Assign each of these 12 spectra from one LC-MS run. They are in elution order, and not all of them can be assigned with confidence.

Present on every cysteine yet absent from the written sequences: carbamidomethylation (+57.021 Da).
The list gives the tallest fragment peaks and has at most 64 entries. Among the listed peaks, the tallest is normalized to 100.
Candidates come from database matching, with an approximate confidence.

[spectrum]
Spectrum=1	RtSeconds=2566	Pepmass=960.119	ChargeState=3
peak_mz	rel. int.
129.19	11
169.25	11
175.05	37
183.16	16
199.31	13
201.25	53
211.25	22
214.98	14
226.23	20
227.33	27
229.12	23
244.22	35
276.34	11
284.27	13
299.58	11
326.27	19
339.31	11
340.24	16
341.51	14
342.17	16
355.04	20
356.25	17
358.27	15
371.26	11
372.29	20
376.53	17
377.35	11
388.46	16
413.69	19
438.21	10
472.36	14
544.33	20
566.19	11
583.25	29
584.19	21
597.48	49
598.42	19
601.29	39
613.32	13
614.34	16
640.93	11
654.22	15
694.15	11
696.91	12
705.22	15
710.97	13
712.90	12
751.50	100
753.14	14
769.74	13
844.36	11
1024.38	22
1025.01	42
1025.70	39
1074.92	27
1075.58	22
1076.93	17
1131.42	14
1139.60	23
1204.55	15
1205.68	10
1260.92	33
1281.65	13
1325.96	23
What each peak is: y7 at 751.50, a2 at 201.25, y5 at 597.48, y19^2 at 1025.01, b5 at 601.29, y1 at 175.05, y23^2 at 1260.92, b5-H2O at 583.25, b2 at 229.12, y21^2 at 1139.60, y24^2 at 1325.96, y10 at 1024.38, y20^2 at 1075.58, y5+i at 598.42, b3-H2O at 340.24, y22^2 at 1204.55, y6 at 654.22, b3 at 358.27, b4 at 472.36, y12 at 1281.65
Ranking: {"EVENEQTPVSEPEEEKGSQ[Deamidated]PGPPVER": "50%", "EVENEQTPVSEPEEEKGSQPGPPVER picked at isotope +1": "35%", "something unlisted": "15%"}
Taxon: Mus musculus

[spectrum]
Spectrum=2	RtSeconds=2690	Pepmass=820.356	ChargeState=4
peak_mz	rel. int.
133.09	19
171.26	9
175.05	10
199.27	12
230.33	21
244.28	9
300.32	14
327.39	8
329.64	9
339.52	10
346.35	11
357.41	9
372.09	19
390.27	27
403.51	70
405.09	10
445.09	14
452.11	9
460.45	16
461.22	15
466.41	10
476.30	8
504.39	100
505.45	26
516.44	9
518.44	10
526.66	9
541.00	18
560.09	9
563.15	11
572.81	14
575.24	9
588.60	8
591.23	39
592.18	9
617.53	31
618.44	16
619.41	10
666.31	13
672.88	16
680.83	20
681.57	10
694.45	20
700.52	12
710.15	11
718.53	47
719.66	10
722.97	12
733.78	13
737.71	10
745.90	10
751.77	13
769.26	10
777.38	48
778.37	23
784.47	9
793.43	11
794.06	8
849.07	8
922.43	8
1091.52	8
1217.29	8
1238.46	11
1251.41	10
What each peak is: y5 at 504.39, y4 at 403.51, y7 at 777.38, y14^2 at 718.53, y11^2 at 591.23, y6 at 617.53, y5+i at 505.45, y7+i at 778.37, a3 at 230.33, y9^2 at 460.45, y6+i at 618.44, b9^2 at 445.09, y3 at 346.35, b14^2 at 793.43, b23^2 at 1251.41, b5 at 466.41, b10^2 at 526.66, b15-H2O^2 at 849.07
Ranking: {"AADAHVDAHYYEQNEQPTGTCAACITGGNR picked at isotope +1": "35%", "AADAHVDAHYYEQN[Deamidated]EQPTGTCAACITGGNR": "15%", "AADAHVDAHYYEQNEQ[Deamidated]PTGTCAACITGGNR": "10%", "AADAHVDAHYYEQ[Deamidated]NEQPTGTCAACITGGNR": "5%", "something unlisted": "35%"}

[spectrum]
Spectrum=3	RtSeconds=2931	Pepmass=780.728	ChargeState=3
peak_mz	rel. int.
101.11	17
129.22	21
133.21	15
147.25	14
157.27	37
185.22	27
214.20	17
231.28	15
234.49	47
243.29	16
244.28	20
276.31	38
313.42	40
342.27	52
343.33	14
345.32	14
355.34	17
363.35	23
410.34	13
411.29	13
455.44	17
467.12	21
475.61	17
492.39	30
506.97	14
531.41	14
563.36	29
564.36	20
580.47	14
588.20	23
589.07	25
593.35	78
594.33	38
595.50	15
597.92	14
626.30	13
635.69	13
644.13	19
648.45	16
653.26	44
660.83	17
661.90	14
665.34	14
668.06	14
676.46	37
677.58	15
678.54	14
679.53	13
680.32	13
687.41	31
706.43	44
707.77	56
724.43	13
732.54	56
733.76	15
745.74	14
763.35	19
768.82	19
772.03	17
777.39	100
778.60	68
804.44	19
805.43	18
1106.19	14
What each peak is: y7 at 777.39, y5 at 593.35, b12^2 at 732.54, y2 at 234.49, y6 at 706.43, b3 at 313.42, y5+i at 594.33, b6 at 676.46, a2 at 157.27, y4 at 492.39, b5 at 563.36, b2 at 185.22, y3 at 363.35, b8^2 at 467.12, y1-H2O at 129.22, b7 at 804.44, y13^2 at 768.82, a6 at 648.45, b6+i at 677.58, y1 at 147.25
Ranking: {"LAQIHIQQQDQCVAITEESK picked at isotope +1": "85%", "something unlisted": "15%"}
Chemical formula: C98H163N29O35S
Taxon: Mus musculus

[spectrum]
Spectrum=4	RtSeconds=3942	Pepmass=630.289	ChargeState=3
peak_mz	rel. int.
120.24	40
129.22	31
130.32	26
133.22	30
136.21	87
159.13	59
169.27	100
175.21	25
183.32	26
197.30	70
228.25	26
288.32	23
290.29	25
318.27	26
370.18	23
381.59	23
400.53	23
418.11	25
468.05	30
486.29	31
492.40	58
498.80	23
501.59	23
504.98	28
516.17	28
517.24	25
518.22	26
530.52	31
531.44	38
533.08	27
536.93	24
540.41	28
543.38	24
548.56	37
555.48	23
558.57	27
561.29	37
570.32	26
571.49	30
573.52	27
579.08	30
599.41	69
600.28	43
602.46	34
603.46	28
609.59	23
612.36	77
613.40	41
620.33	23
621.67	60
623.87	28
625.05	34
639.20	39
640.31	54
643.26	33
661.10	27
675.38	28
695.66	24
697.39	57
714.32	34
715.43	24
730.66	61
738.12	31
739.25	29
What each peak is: immonium Y at 136.21, immonium W at 159.13, y4 at 492.40, y5 at 639.20, y8^2 at 531.44, b6 at 714.32, b5 at 643.26, y12^2 or y6 at 738.12, b2 at 228.25, y1 at 175.21
Ranking: {"QVWDNALYCVM[Oxidation]GPYR picked at isotope +1": "98%"}
Chemical formula: C84H122N22O24S2
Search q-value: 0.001

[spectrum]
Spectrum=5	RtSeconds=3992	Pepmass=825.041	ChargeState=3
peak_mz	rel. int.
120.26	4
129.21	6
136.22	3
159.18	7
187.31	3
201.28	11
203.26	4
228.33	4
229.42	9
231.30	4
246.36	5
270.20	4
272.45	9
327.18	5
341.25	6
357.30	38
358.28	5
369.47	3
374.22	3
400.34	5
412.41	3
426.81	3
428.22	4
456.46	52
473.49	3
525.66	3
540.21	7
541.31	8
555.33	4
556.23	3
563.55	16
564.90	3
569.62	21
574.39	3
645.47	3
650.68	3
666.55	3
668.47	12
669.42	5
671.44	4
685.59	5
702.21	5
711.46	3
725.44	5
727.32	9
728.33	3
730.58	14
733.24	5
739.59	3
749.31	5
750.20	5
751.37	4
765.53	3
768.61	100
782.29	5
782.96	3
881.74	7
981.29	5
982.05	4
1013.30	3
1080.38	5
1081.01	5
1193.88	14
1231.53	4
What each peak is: b4-H2O at 456.46, y4 at 563.55, y11^2 at 730.58, y2 at 272.45, b6-NH3 at 725.44, immonium F at 120.26, immonium Y at 136.22, b5 at 645.47, b13^2 at 650.68
Ranking: {"GTWEK[Carbamyl]PGGASPMGYDFWYQPR": "50%", "GTWEKPGDAAPMGYDFWYQPR picked at isotope +1": "30%", "something unlisted": "20%"}

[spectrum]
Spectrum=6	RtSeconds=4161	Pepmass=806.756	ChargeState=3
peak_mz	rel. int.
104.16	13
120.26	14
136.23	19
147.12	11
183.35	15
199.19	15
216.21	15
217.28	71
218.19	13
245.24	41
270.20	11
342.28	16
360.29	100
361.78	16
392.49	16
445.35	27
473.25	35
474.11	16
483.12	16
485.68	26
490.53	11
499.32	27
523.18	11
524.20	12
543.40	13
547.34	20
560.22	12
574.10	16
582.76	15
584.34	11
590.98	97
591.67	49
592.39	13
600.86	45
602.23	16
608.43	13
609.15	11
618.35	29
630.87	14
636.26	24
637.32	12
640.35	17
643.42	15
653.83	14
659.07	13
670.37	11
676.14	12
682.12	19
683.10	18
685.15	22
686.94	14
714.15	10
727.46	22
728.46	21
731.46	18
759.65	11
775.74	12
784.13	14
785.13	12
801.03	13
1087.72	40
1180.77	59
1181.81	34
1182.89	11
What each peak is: b3 at 360.29, y11^2 at 590.98, a2 at 217.28, y11 at 1180.77, b2 at 245.24, b4 at 473.25, y11+i at 1181.81, b5-H2O or y6-H2O at 618.35, y5 at 499.32, b5 or y6 at 636.26, y14^2 at 727.46, immonium Y at 136.23, y12^2 at 640.35, y19^3 at 686.94, y15^2 at 784.13, b12-H2O^2 at 659.07, y1 at 147.12, y15^3 at 523.18
Ranking: {"MLDLYSQISSVPIGYNHPALAK picked at isotope +1": "80%", "MLDLYSQ[Deamidated]ISSVPIGYNHPALAK": "10%"}
Taxon: Mus musculus

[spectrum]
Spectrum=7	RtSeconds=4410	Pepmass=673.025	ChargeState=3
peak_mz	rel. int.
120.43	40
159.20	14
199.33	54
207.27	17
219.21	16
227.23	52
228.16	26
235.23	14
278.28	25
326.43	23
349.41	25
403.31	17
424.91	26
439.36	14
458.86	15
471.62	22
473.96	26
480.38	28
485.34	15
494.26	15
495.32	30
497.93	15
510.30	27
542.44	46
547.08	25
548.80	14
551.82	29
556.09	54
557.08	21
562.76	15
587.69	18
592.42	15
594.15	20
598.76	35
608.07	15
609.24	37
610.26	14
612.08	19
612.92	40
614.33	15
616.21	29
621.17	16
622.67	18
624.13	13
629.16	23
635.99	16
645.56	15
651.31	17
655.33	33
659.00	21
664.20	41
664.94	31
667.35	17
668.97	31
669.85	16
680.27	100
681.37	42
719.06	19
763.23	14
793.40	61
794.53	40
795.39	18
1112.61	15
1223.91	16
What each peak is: y6 at 680.27, y7 at 793.40, a2 at 199.33, b10^2 at 556.09, b2 at 227.23, y6+i at 681.37, immonium F at 120.43, y7+i at 794.53, y5 at 609.24, b12^2 at 668.97, y4 at 480.38, y2 at 278.28, y3 at 349.41, b3 at 326.43, b5 at 592.42, y5+i at 610.26
Ranking: {"LLVEHQGVSFLLAEMAMK picked at isotope +1": "70%", "LLVEHQ[Deamidated]GVSFLLAEMAMK": "20%", "something unlisted": "10%"}
Taxon: Mus musculus

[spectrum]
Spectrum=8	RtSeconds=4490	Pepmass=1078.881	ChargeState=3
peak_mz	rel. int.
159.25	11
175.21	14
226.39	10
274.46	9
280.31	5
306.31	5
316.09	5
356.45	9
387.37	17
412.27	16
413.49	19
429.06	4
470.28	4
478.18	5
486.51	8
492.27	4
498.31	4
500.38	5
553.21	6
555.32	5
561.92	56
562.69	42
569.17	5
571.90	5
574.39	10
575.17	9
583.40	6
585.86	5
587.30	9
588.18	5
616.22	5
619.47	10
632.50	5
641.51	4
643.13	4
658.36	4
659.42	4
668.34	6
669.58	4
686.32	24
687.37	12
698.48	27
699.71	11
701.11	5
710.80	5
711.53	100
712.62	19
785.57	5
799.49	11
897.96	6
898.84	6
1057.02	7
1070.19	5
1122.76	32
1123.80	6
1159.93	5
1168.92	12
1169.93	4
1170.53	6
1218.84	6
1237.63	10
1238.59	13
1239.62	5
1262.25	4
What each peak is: y6 at 711.53, y10^2 at 561.92, y10 at 1122.76, b6 at 686.32, y6+i at 712.62, y3 at 387.37, y1 at 175.21, y22^2 at 1168.92, b6+i at 687.37, b7 at 799.49, immonium W at 159.25, y11^2 at 619.47, y11 at 1237.63, b5 at 587.30, y6^2 at 356.45, y2 at 274.46, y4 at 486.51, b6-H2O at 668.34, y10+i at 1123.80, b4-H2O at 498.31, b24^2 at 1262.25
Ranking: {"KEEEAVLVGGEWSPSLDGLDPQADPQVLVR picked at isotope +1": "70%", "something unlisted": "30%"}

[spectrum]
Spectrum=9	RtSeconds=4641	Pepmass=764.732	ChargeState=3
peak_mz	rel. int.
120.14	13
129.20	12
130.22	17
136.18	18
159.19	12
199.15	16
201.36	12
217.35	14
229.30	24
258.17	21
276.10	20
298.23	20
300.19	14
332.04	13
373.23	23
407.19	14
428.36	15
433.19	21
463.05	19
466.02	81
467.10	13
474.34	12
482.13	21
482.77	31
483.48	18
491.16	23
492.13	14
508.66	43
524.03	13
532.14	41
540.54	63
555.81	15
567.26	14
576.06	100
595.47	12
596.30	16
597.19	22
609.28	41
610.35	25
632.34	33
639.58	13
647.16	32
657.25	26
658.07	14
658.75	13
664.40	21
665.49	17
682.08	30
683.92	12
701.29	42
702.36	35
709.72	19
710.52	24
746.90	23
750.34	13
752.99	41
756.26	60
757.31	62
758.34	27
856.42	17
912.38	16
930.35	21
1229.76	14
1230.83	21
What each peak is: b12^2 at 576.06, y8^2 at 466.02, b11^2 at 540.54, b13^2 at 632.34, y6 at 647.16, b14^2 at 682.08, y12^2 at 657.25, y8 at 930.35, y2-H2O at 258.17, b3 at 298.23, y2 at 276.10, y8-H2O at 912.38, b6 at 595.47, immonium W at 159.19
Ranking: {"PAELLAQEAGVALVPWGCPGTR": "35%", "something unlisted": "65%"}

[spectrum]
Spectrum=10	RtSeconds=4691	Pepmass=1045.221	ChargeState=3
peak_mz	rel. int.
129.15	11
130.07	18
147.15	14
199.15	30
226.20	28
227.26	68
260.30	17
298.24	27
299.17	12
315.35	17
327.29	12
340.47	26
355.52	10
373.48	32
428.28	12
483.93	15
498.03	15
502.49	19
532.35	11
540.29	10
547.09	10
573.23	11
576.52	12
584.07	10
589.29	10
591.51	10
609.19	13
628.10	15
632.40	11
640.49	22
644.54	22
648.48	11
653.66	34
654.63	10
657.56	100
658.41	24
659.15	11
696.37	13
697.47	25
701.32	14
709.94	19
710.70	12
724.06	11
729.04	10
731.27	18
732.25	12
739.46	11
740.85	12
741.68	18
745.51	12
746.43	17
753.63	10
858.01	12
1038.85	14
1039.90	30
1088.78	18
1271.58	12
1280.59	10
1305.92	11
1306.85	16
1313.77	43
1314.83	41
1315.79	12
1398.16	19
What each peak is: y13^2 at 657.56, b2 at 227.26, y13 at 1313.77, y13+i at 1314.83, b11^2 at 653.66, y3 at 373.48, a2 at 199.15, b3 at 340.47, y6 at 644.54, y4 at 502.49, b12^2 at 709.94, y11 at 1088.78, y2 at 260.30, y1 at 147.15, y12^2 at 609.19, y17^2 or b15-H2O^2 at 858.01, b13^2 at 745.51, y1-H2O at 129.15, b11 at 1305.92, b10^2 at 589.29
Ranking: {"LLIPERDPLEEIAENSPQTAANSAAELLK picked at isotope +1": "90%"}
Chemical formula: C136H226N36O48
Taxon: Mus musculus

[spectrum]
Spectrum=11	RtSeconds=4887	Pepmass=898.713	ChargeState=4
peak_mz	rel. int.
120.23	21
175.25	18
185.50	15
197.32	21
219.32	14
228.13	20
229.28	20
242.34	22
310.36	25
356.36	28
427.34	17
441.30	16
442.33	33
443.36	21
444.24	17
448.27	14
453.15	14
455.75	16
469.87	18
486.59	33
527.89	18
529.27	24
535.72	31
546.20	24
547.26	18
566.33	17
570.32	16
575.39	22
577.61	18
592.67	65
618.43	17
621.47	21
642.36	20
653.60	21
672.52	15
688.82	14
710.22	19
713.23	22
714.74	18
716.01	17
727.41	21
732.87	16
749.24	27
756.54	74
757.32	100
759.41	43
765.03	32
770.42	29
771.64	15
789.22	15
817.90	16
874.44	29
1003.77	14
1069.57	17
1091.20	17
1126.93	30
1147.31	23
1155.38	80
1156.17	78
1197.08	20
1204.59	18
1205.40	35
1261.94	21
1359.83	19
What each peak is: y22^2 at 1155.38, y4 at 442.33, y21^2 at 1126.93, b8 at 874.44, y7 at 770.42, y5 at 529.27, y20^3 at 713.23, immonium F at 120.23, b7 at 727.41, y6 at 642.36, y23^2 at 1204.59, y1 at 175.25, y19^2 at 1003.77
Ranking: {"QLSPTEAFPVLVGDMDNSGSLNAQVIHQLSPGLR picked at isotope +1": "20%", "QLSPTEAFPVLVGDMDNSGSLN[Deamidated]AQVIHQLSPGLR": "20%", "QLSPTEAFPVLVGDMDNSGSLNAQ[Deamidated]VIHQLSPGLR": "20%", "QLSPTEAFPVLVGDMDN[Deamidated]SGSLNAQVIHQLSPGLR": "15%", "something unlisted": "25%"}

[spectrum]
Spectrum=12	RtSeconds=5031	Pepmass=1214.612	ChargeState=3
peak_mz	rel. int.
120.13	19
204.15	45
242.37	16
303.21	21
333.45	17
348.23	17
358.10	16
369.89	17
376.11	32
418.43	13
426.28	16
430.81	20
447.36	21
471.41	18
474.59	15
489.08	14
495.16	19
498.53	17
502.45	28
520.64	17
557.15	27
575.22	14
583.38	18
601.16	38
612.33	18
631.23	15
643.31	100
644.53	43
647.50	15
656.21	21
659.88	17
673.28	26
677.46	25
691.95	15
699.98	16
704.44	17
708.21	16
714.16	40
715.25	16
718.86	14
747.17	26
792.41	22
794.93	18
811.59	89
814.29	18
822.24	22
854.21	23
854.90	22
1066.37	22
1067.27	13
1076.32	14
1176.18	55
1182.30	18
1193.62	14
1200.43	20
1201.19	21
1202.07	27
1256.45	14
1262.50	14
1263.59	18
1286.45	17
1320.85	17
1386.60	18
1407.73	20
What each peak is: y6 at 643.31, y8 at 811.59, y2 at 204.15, b7 at 792.41, y19^2 at 1066.37, y3 at 303.21, immonium F at 120.13, b6-NH3 at 612.33, b10^2 at 575.22
Ranking: {"KLGDNTYPFLLTFPDYLPCSVM[Oxidation]LQPAPQDVGK picked at isotope +1": "55%", "KLGDNTYPFLLTFPDYLPCSVM[Oxidation]LQ[Deamidated]PAPQDVGK": "35%"}
Taxon: Mus musculus

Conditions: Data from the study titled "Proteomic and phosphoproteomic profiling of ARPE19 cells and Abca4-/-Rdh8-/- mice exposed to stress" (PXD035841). Species listed for the study: Homo sapiens and Mus musculus. Proteins were subjected to digestion with trypsin. Acquisition: HCD on Orbitrap Fusion Lumos. Fragment masses are of low resolution, good to about 0.5 m/z.